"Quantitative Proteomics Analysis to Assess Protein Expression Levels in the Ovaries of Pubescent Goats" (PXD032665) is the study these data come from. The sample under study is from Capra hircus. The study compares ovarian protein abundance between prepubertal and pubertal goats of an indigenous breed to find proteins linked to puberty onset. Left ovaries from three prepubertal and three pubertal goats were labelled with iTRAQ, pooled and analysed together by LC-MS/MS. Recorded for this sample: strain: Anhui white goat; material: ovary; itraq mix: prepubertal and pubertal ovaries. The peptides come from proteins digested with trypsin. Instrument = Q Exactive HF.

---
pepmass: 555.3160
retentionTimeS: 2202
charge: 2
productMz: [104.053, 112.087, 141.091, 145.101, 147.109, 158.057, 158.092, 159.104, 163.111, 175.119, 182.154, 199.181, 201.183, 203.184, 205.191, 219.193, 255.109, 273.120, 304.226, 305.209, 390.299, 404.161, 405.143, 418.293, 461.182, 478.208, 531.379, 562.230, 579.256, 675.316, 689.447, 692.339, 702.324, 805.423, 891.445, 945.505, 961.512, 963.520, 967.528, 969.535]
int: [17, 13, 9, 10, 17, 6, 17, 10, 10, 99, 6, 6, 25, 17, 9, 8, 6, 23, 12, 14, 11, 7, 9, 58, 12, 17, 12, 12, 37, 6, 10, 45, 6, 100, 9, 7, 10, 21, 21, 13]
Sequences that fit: {"(+304.21)-LITGMDR": "99%"}
Mods: an iTRAQ 8-plex tag on the N-terminus; Formula: C40[13C]7H84N13[15N]O14S; Error: -3.9 ppm; Share of listed intensity explained: 54%; Cleavages seen: 5 of 6; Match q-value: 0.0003; Precursor neutral mass: 1108.617 Da
Labelled peaks: y1 (175.12), y4 (478.21), y5 (579.26), y6 (692.34), b1 (418.29), b2 (531.38), b4 (689.45), y1-NH3 (158.09), y2-NH3 (273.12), y3-NH3 (404.16), y4-NH3 (461.18), y5-NH3 (562.23), y6-NH3 (675.32), a1 (390.30), int. TGMD (405.14), imm(M) (104.05), imm(R-NH3) (112.09)